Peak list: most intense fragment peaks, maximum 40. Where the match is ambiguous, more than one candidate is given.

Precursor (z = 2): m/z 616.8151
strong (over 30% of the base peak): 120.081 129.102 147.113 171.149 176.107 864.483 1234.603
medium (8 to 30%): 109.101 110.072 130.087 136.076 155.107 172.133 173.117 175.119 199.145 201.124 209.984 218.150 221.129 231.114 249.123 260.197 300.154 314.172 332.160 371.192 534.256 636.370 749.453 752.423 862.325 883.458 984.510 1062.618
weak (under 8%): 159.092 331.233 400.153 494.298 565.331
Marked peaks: 147.113 y1 +K, 260.197 y2 +L, 752.423 y6, 883.458 y7 +M, 984.510 y8 +T, 249.123 b2 +FT, 129.102 y1-H2O, 130.087 y1-NH3, 231.114 b2-H2O, 332.160 b3-H2O, 221.129 a2, 120.081 immonium F, 136.076 immonium Y
Leading candidate: FTTMYDTILK, 99%
PTMs: none
Elemental formula: C57H89N11O17S
Theoretical neutral mass: 1231.6159 Da
Mass error: -0.2 ppm
Bonds covered: 5 of 9
Source protein: Large ribosomal subunit protein uL1 (rplA, Q06797)
Protein positions: 189-198
Organism: Bacillus subtilis
Observed mass: 1231.616 Da

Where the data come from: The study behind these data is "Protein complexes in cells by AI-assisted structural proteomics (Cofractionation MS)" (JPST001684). Source organism: Bacillus subtilis subsp. subtilis str. 168. The sample: strain: 168. Protease for the digest: trypsin. Acquisition was done on Q Exactive.